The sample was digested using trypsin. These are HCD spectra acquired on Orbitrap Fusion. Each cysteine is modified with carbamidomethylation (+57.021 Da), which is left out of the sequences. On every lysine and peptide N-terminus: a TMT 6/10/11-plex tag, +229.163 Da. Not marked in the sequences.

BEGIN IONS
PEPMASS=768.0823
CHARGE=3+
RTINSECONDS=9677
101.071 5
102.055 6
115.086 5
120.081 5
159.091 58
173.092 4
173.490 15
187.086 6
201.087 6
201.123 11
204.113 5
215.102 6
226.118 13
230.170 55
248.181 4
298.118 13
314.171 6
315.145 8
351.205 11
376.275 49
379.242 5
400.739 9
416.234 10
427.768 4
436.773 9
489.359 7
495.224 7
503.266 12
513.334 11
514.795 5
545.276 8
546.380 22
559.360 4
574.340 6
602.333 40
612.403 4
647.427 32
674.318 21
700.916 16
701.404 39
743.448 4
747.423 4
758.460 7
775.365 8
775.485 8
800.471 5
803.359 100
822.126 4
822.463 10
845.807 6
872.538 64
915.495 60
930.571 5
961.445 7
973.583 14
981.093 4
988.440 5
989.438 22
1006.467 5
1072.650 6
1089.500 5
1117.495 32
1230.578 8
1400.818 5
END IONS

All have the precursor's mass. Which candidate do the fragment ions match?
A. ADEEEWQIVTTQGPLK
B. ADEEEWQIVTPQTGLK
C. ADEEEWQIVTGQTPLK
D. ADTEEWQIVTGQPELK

Option B.

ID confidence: 99%
Interpreted peaks: 101.071 Q immonium | 102.055 E immonium | 159.091 W immonium | 201.123 internal VT | 226.118 internal PQ | 230.170 intact tag | 315.145 internal WQ | 376.275 y1 | 379.242 y5-H2O²⁺ | 416.234 b2 | 427.768 y6-H2O²⁺ | 436.773 y6²⁺ | 489.359 y2 | 545.276 b3 | 546.380 y3 | 647.427 y4 | 674.318 b4 | 758.460 y5-NH3 | 775.365 a5 | 775.485 y5 | 803.359 b5 | 872.538 y6 | 961.445 a6 | 973.583 y7 | 989.438 b6 | 1072.650 y8 | 1089.500 a7 | 1117.495 b7 | 1230.578 b8